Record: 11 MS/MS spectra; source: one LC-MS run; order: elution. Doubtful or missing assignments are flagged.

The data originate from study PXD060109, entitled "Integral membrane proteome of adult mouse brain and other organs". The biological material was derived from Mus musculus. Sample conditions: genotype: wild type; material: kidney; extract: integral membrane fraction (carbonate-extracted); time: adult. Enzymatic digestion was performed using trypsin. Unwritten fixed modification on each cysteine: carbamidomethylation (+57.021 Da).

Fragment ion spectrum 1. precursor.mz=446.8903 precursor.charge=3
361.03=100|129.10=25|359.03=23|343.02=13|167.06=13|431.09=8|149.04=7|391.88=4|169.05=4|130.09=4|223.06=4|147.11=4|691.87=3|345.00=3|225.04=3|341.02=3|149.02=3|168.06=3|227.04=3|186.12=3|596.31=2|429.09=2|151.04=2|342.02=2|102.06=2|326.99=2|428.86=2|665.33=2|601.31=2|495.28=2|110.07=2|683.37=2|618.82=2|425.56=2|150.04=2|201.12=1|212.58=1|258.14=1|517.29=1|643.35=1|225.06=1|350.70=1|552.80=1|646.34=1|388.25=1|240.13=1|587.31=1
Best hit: M[Oxidation]SDSKKEELQK (very likely)
Explained intensity: 17%; Species: Mus musculus; Measured neutral mass: 1337.649 Da
Labelled peaks: 102.06 imm(E) | 129.10 y_1-H2O | 130.09 y_1-NH3 | 147.11 y_1 | 258.14 y_2-NH3 | 388.25 y_3 | 425.56 p-CH4SO^3 | 495.28 y_8^2 | 517.29 y_4 | 552.80 y_9^2 | 587.31 y_10-H2O^2 | 596.31 y_10^2 | 646.34 y_5

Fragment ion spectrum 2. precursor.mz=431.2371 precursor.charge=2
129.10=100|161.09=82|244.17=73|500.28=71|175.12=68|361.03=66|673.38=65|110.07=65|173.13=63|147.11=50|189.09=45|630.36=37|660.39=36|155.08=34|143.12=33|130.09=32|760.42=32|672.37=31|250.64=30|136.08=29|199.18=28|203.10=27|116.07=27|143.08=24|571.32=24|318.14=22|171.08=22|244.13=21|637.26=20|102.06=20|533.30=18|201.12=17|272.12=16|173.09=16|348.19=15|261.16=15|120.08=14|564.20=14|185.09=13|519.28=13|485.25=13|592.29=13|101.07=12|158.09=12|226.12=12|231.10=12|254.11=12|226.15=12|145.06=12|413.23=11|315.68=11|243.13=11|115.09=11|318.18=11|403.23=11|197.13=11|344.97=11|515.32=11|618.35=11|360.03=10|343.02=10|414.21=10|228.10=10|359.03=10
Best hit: KEAIEGSK (toss-up) / SGVVTDGVK (long shot)
More than one peptide fits the precursor and some of the fragments.
Measured neutral mass: 860.460 Da
Labelled peaks, taking the likeliest candidate: 102.06 imm(E) | 129.10 y_1-H2O | 130.09 y_1-NH3 | 147.11 y_1 | 571.32 b_5

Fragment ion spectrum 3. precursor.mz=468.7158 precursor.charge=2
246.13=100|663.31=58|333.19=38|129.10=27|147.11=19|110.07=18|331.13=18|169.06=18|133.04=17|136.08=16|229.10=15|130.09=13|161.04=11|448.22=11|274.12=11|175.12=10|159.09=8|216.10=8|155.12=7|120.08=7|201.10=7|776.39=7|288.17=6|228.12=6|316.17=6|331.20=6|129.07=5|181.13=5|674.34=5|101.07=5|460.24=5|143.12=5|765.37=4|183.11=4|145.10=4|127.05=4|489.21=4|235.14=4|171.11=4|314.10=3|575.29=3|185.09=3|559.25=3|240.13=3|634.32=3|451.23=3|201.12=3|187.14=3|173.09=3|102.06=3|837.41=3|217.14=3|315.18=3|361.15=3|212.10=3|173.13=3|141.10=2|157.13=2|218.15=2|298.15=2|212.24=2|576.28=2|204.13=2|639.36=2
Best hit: CISQDWK (near certain)
Explained intensity: 62%; Species: Mus musculus; Measured neutral mass: 935.417 Da
Labelled peaks: 101.07 imm(Q) | 129.10 y_1-H2O | 130.09 y_1-NH3 | 133.04 a_1 | 147.11 y_1 | 159.09 imm(W) | 173.13 int. IS-CO | 183.11 int. IS-H2O | 201.12 int. IS | 216.10 int. SQ | 246.13 a_2 | 274.12 b_2 | 315.18 y_2-H2O | 316.17 y_2-NH3 | 331.13 int. SQD | 333.19 y_2 | 361.15 b_3 | 448.22 y_3 | 489.21 b_4 | 559.25 y_4-NH3 | 576.28 y_4 | 663.31 y_5 | 776.39 y_6

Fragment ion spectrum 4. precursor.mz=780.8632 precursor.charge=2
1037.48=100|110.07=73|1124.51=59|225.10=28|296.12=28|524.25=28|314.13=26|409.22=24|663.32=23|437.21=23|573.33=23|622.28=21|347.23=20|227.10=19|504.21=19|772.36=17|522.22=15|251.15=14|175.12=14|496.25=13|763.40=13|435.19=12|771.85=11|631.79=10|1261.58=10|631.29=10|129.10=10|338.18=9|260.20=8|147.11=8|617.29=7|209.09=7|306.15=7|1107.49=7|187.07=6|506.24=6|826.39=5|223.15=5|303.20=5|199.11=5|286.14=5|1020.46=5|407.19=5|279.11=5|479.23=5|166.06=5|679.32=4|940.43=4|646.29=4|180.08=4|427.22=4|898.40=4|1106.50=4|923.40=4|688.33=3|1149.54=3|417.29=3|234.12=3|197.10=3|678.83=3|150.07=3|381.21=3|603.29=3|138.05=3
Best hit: GEIHSPNYPNNYR (near certain)
Explained intensity: 66%; Species: Mus musculus; Measured neutral mass: 1559.712 Da
Labelled peaks: 110.07 imm(H) | 175.12 y_1 | 187.07 b_2 | 197.10 int. HS-CO | 223.15 int. IH-CO | 225.10 int. HS | 251.15 int. IH | 338.18 y_2 | 409.22 a_4 | 437.21 b_4 | 496.25 a_5 | 506.24 b_5-H2O | 524.25 b_5 | 603.29 b_6-H2O | 622.28 y_10-H2O^2 | 631.29 y_10^2 | 631.79 y_10^2 13C | 646.29 y_5-NH3 | 663.32 y_5 | 678.83 y_11-H2O^2 | 679.32 y_11-NH3^2 | 771.85 p-H2O^2 | 772.36 p-H2O^2 13C | 826.39 y_6 | 898.40 b_8 | 923.40 y_7-NH3 | 940.43 y_7 | 1020.46 y_8-NH3 | 1037.48 y_8 | 1106.50 y_9-H2O | 1107.49 y_9-NH3 | 1124.51 y_9 | 1261.58 y_10

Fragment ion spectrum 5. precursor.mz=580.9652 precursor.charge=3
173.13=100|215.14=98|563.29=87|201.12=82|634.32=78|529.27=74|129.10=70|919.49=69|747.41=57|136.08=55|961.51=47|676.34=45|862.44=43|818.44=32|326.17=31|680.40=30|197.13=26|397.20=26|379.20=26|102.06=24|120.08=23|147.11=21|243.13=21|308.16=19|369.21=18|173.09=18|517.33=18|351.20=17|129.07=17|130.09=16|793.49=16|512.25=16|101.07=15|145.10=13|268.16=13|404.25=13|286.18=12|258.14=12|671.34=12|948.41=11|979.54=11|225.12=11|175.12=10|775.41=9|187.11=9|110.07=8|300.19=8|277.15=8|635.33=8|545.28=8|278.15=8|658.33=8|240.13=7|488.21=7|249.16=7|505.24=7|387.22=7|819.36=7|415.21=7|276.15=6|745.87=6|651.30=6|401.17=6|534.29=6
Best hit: KNDFEQGELYLKEK (near certain)
Explained intensity: 23%; Species: Mus musculus; Measured neutral mass: 1739.874 Da
Labelled peaks: 101.07 imm(Q) | 102.06 imm(E) | 120.08 imm(F) | 129.10 y_1-H2O | 130.09 y_1-NH3 | 136.08 imm(Y) | 147.11 y_1 | 258.14 y_2-H2O | 276.15 y_2 | 387.22 y_3-NH3 | 401.17 b_7-H2O^2 | 404.25 y_3 | 488.21 b_4-NH3 | 505.24 b_4 | 517.33 y_4 | 680.40 y_5 | 793.49 y_6 | 819.36 b_7 | 948.41 b_8 | 979.54 y_8
Looks chimeric with: EITALAPSTMK, charge 2, m/z 581.31; its peaks: 243.13 b_2 | 278.15 y_2 | 379.20 y_3 | 563.29 y_5 | 634.32 y_6 | 747.41 y_7 | 818.44 y_8 | 919.49 y_9

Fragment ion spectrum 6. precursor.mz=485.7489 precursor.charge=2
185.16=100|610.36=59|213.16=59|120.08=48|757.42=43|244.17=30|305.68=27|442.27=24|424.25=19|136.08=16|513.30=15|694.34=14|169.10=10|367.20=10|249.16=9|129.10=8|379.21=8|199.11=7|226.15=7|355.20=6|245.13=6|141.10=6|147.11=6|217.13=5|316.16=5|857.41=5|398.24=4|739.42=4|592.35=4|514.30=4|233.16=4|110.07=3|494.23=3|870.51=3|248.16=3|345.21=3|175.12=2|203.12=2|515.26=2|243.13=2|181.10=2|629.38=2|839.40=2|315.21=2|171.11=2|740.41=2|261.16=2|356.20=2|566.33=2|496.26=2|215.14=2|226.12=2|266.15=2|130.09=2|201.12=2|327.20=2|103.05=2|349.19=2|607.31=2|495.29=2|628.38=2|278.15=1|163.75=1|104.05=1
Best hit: IYSLDMTK (very likely)
Explained intensity: 11%; Species: Mus musculus; Measured neutral mass: 969.483 Da
Labelled peaks: 104.05 imm(M) | 129.10 y_1-H2O | 130.09 y_1-NH3 | 136.08 imm(Y) | 147.11 y_1 | 248.16 y_2 | 249.16 a_2 | 494.23 y_4 | 607.31 y_5 | 694.34 y_6 | 839.40 y_7-H2O | 857.41 y_7
Looks chimeric with: VIFPAPTPK, charge 2, m/z 485.29; its peaks: 213.16 b_2 | 244.17 y_2 | 345.21 y_3 | 442.27 y_4 | 513.30 y_5 | 610.36 y_6 | 757.42 y_7 | 870.51 y_8

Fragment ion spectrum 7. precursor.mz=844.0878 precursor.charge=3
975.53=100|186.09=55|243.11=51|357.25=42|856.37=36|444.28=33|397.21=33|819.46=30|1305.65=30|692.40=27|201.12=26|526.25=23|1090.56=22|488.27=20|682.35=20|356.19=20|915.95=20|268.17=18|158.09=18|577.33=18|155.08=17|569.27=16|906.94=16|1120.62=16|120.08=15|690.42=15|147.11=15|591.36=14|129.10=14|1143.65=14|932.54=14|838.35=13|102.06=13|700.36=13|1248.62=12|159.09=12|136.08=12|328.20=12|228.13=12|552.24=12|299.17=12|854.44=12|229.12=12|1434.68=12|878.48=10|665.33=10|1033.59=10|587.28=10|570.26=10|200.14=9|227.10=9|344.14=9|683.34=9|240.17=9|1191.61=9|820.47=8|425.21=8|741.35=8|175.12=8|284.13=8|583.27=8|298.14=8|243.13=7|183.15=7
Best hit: NAGISGSIPGLEEGGTDPWTFSPLK (near certain)
Explained intensity: 71%; Species: Mus musculus; Measured neutral mass: 2529.242 Da
Labelled peaks: 102.06 imm(E) | 120.08 imm(F) | 129.10 y_1-H2O | 147.11 y_1 | 155.08 int. PG | 158.09 a_2 | 159.09 imm(W) | 186.09 b_2 | 201.12 int. IS | 243.11 b_3 | 243.13 int. LE | 268.17 int. IPG | 328.20 a_4 | 356.19 b_4 | 357.25 y_3 | 397.21 int. PGLE | 425.21 b_5-H2O | 444.28 y_4 | 488.27 y_8^2 | 526.25 int. PGLEE | 569.27 b_7-H2O | 570.26 b_7-NH3 | 587.28 b_7 | 591.36 y_5 | 682.35 b_8-H2O | 683.34 b_8-NH3 | 692.40 y_6 | 700.36 b_8 | 854.44 b_10 | 878.48 y_7 | 906.94 y_17-H2O^2 | 915.95 y_17^2 | 975.53 y_8 | 1090.56 y_9 | 1191.61 y_10 | 1248.62 y_11 | 1305.65 y_12 | 1434.68 y_13

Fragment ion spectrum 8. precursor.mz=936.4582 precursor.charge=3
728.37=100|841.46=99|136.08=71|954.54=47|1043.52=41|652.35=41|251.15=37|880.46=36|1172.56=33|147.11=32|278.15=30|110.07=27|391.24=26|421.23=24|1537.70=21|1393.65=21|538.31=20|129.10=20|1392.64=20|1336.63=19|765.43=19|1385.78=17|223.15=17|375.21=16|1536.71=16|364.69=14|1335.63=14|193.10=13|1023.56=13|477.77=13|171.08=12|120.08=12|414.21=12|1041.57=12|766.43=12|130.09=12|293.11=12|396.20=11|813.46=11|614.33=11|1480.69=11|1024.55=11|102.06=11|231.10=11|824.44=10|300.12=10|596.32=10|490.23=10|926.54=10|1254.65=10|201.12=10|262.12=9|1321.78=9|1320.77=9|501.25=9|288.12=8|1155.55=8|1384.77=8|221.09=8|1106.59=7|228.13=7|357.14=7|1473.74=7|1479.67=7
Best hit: HLYSLNLLSTEGSGYEYDINFLMK (near certain)
Explained intensity: 89%; Species: Mus musculus; Measured neutral mass: 2806.353 Da
Labelled peaks: 102.06 imm(E) | 110.07 imm(H) | 120.08 imm(F) | 129.10 y_1-H2O | 130.09 y_1-NH3 | 136.08 imm(Y) | 147.11 y_1 | 193.10 int. GY-CO | 201.12 int. SL | 221.09 int. GY | 223.15 a_2 | 228.13 int. LN | 231.10 int. TE | 251.15 b_2 | 262.12 int. NF | 278.15 y_2 | 288.12 int. TEG | 293.11 int. YE | 364.69 b_6^2 | 391.24 y_3 | 396.20 b_3-H2O | 414.21 b_3 | 421.23 b_7^2 | 477.77 b_8^2 | 490.23 int. DINF | 501.25 b_4 | 538.31 y_4 | 596.32 b_5-H2O | 614.33 b_5 | 652.35 y_5 | 728.37 b_6 | 765.43 y_6 | 813.46 a_7 | 824.44 b_7-NH3 | 841.46 b_7 | 880.46 y_7 | 926.54 a_8 | 954.54 b_8 | 1023.56 b_9-H2O | 1024.55 b_9-NH3 | 1041.57 b_9 | 1043.52 y_8 | 1172.56 y_9 | 1335.63 y_10 | 1336.63 y_10 13C | 1392.64 y_11 | 1393.65 y_11 13C | 1479.67 y_12 | 1536.71 y_13 | 1537.70 y_13 13C

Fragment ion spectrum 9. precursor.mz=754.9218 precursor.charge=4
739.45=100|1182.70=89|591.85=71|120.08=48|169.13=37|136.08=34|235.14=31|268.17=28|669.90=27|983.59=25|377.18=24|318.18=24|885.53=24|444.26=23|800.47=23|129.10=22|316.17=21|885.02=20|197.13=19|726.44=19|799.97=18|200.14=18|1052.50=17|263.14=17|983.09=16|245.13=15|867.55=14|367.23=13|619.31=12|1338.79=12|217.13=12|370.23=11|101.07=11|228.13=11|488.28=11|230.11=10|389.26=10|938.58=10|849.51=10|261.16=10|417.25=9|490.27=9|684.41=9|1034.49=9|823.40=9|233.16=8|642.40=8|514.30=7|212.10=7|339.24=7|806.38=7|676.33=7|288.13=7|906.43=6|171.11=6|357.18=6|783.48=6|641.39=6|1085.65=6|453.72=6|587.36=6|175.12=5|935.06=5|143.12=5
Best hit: YVNLEGFTQPVAVFLGVPFAKPPLGSLR (near certain)
Explained intensity: 91%; Species: Mus musculus; Measured neutral mass: 3015.658 Da
Labelled peaks: 101.07 imm(Q) | 120.08 imm(F) | 136.08 imm(Y) | 143.12 int. VA-CO | 169.13 int. PV-CO | 171.11 int. VA | 175.12 y_1 | 197.13 int. PV | 200.14 int. AK | 212.10 int. TQ-H2O | 228.13 int. NL | 230.11 int. TQ | 233.16 int. FL-CO | 235.14 a_2 | 245.13 b_2-H2O | 261.16 int. FL | 263.14 b_2 | 268.17 int. PVA | 316.17 int. PFA | 318.18 int. AVF | 357.18 int. NLE | 367.23 int. PVAV | 370.23 y_7^2 | 377.18 b_3 | 417.25 int. VAVF | 444.26 int. PFAK | 490.27 b_4 | 514.30 int. PVAVF | 591.85 y_11^2 | 619.31 b_5 | 641.39 y_12^2 | 642.40 y_6 | 669.90 y_13^2 | 676.33 b_6 | 726.44 y_14^2 | 739.45 y_7 | 799.97 y_15^2 | 800.47 y_15^2 13C | 806.38 b_7-NH3 | 823.40 b_7 | 849.51 y_16^2 | 867.55 y_8 | 885.02 y_17^2 | 885.53 y_17^2 13C | 906.43 b_8-H2O | 938.58 y_9 | 983.09 y_19^2 | 983.59 y_19^2 13C | 1034.49 b_9-H2O | 1052.50 b_9 | 1085.65 y_10 | 1182.70 y_11 | 1338.79 y_13

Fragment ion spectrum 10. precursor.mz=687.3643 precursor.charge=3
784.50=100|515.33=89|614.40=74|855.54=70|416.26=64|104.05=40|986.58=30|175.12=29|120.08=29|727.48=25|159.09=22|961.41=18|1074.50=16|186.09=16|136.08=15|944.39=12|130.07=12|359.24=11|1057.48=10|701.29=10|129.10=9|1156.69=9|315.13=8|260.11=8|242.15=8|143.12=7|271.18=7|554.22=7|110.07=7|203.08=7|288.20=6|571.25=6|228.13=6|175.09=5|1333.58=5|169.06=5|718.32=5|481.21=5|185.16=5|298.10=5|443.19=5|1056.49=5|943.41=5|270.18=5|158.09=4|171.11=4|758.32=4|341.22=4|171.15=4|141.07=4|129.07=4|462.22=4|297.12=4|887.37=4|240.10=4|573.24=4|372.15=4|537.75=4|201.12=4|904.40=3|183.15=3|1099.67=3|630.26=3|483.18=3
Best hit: ANEQGAFWGLMAGLVVGALR (near certain)
Explained intensity: 90%; Species: Mus musculus; Measured neutral mass: 2059.071 Da
Labelled peaks: 104.05 imm(M) | 120.08 imm(F) | 129.07 int. GA | 143.12 int. GL-CO | 158.09 a_2 | 159.09 imm(W) | 169.06 b_2-NH3 | 171.11 int. GL | 175.09 int. MA-CO | 175.12 y_1 | 186.09 b_2 | 203.08 int. MA | 228.13 int. VGA | 242.15 int. AGL | 260.11 int. MAG | 270.18 int. GLV | 271.18 y_2-NH3 | 288.20 y_2 | 297.12 b_3-H2O | 298.10 b_3-NH3 | 315.13 b_3 | 341.22 int. AGLV | 359.24 y_3 | 372.15 int. NEQ | 416.26 y_4 | 443.19 b_4 | 462.22 int. GAFW | 483.18 b_5-NH3 | 515.33 y_5 | 554.22 b_6-NH3 | 571.25 b_6 | 614.40 y_6 | 701.29 b_7-NH3 | 718.32 b_7 | 727.48 y_7 | 784.50 y_8 | 855.54 y_9 | 887.37 b_8-NH3 | 904.40 b_8 | 943.41 b_9-H2O | 944.39 b_9-NH3 | 961.41 b_9 | 986.58 y_10 | 1056.49 b_10-H2O | 1057.48 b_10-NH3 | 1074.50 b_10 | 1099.67 y_11 | 1156.69 y_12

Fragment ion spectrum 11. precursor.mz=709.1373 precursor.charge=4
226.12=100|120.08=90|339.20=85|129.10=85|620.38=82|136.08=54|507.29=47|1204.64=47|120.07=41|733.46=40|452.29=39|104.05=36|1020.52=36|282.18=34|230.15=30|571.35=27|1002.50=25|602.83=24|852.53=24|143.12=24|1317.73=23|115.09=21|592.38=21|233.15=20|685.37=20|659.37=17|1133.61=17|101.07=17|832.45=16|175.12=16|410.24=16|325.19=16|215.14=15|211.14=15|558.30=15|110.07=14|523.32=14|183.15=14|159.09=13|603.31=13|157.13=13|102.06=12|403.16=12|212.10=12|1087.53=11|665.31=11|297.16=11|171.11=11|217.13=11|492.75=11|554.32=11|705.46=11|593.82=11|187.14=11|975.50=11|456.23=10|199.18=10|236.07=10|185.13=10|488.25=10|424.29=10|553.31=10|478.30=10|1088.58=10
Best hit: TKPNLMFSTLAIMSTMTLPLAPQLIT (very likely)
Explained intensity: 59%; Measured neutral mass: 2832.520 Da
Labelled peaks: 101.07 imm(Q) | 102.06 y_1-H2O | 104.05 imm(M) | 120.07 y_1 | 120.08 imm(F) | 215.14 y_2-H2O | 230.15 b_2 | 233.15 y_2 | 282.18 int. PLA | 297.16 int. APQ | 325.19 int. PNL | 339.20 int. PQL | 410.24 int. LAPQ | 452.29 int. PQLI | 456.23 int. PNLM | 507.29 int. PLAPQ | 554.32 b_5 | 558.30 b_10-H2O^2 | 571.35 y_5 | 593.82 b_11-H2O^2 | 602.83 b_11^2 | 620.38 int. PLAPQL | 659.37 b_12^2 | 685.37 b_6 | 832.45 b_7 | 852.53 y_8 | 1002.50 b_9-H2O | 1020.52 b_9 | 1133.61 b_10 | 1204.64 b_11 | 1317.73 b_12